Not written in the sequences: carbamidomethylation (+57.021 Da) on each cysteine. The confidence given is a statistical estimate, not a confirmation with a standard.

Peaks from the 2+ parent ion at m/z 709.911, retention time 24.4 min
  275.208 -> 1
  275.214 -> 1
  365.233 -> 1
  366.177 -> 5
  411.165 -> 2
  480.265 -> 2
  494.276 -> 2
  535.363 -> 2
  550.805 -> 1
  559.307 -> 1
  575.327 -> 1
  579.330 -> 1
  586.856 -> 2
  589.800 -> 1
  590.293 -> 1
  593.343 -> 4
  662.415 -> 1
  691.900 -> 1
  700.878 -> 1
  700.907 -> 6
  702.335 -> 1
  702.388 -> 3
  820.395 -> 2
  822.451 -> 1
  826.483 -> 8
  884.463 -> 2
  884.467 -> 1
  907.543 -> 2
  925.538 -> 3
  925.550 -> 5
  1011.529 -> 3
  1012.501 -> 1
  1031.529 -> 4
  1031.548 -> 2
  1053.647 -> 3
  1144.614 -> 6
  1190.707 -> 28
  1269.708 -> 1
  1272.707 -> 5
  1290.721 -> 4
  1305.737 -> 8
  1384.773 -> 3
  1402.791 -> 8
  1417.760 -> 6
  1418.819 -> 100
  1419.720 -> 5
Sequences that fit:
  IDHKVYQFIKK: 0.99
Molecular formula: C68H107N17O16
Calculated monoisotopic mass: 1417.8082 Da
Bond coverage: 9 of 10
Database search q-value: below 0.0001
Order not fixed by the main ion series: Y6-Q7
Explained peaks:
precursor: 1418.82
y9: 1190.71
y10: 1305.74
y6: 826.48
precursor-H2O++: 700.91
b9: 1144.61
y7: 925.55
b10: 1272.71
b3: 366.18
b5: 593.34
b8: 1031.53
y8: 1053.65
b4: 494.28
y4: 535.36
b7: 884.46
b5-H2O: 575.33
y2: 275.21

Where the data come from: The biological material was derived from Chryseobacterium nematophagum. Peptides were generated by digestion with trypsin. Instrument of acquisition: timsTOF HT.